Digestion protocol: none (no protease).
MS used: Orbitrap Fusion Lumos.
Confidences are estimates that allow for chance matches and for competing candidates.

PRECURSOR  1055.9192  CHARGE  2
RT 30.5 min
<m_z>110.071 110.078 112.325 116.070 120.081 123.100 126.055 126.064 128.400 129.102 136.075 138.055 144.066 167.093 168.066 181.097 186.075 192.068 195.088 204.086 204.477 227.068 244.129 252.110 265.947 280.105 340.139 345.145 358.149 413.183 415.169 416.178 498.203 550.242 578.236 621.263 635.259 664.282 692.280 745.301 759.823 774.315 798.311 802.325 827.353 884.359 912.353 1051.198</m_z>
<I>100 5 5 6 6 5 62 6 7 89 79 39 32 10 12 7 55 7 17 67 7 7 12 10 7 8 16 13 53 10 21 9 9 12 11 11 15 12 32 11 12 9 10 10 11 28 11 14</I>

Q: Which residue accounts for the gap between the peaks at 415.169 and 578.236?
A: Taking the difference yields 163.067, in agreement with tyrosine (Y), residue mass 163.063.

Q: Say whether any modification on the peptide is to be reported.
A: No.

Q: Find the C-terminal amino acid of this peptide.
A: Residue: tyrosine (Y).

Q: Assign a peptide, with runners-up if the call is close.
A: YGHGYGYGGYGHGYGGYYY
Reliability: confident

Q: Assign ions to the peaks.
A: y2 345.145, b3 358.149, b4 415.169, b5 578.236, b6 635.259, b7 798.311, b9 912.353, b14^2 745.301, b16^2 802.325, b3-H2O 340.139, a5 550.242, internal GHG 252.110, imm(H) 110.071, imm(Y) 136.075

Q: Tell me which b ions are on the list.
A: b3, b4, b5, b6, b7, b9, b14 and b16.